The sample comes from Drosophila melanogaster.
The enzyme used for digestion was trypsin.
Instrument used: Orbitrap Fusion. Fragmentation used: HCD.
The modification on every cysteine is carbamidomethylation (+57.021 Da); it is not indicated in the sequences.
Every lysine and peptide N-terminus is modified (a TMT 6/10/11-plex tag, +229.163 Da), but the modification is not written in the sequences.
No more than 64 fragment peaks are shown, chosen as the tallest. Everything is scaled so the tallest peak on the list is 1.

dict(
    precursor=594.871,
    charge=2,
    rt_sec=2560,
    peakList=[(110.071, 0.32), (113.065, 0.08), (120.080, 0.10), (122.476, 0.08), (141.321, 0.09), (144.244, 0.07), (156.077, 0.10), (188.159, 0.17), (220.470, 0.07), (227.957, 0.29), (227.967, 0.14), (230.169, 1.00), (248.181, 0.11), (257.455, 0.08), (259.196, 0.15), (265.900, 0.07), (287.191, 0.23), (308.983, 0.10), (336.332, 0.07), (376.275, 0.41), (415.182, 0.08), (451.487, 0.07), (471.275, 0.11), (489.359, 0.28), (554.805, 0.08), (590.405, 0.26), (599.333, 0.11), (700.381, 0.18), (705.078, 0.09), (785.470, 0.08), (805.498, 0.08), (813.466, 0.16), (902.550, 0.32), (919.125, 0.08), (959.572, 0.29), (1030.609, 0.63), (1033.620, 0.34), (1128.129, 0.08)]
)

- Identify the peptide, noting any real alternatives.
  GPSQTLK - almost certain

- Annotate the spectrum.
  230.169 (intact tag), 376.275 (y1), 902.550 (y6), 489.359 (y2), 590.405 (y3), 287.191 (b1), 700.381 (b5), 813.466 (b6), 259.196 (a1), 599.333 (b4), 471.275 (b3), 805.498 (y5), 785.470 (a6)

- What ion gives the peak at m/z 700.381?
  The annotation at m/z 700.381 is b5, which stands for the first 5 residues (GPSQT), charge 1+.

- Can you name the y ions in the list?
  y1, y2, y3, y5 and y6.

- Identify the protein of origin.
  Rho GTPase-activating protein 190 (RhoGAPp190, Q9VX32), residues 1059 to 1065 (shared; other genes: 1).

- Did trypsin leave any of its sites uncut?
  It has none.